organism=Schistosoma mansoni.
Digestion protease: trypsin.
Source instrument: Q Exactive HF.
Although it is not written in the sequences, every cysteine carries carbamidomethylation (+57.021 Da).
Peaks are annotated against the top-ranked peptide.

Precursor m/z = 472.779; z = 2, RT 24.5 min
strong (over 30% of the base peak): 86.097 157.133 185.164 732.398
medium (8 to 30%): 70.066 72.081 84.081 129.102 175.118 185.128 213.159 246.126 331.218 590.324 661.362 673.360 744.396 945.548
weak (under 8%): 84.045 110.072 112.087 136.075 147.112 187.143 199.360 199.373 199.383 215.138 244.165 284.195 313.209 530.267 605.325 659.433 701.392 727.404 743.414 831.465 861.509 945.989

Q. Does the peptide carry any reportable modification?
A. No, none to report.

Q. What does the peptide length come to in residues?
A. It has 10 residues.

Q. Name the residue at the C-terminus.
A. Arginine, R.

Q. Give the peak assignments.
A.
y_1: 175.12
y_6: 590.32
y_7: 661.36
y_8: 732.40
y_9: 831.47
b_2: 213.16
b_3: 284.20
a_2: 185.16
V immonium: 72.08
L/I immonium: 86.10
R-NH3 immonium: 112.09

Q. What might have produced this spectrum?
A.
1) IVAAGGTVTR [98%]

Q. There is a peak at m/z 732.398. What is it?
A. The ion y_8 gives the peak at m/z 732.398; it corresponds to the last 8 residues (AAGGTVTR), charge 1+.

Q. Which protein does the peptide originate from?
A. protein-serine/threonine phosphatase (A0A3Q0KSI8), residues 422 to 431.

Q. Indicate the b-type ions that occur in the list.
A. b2 and b3.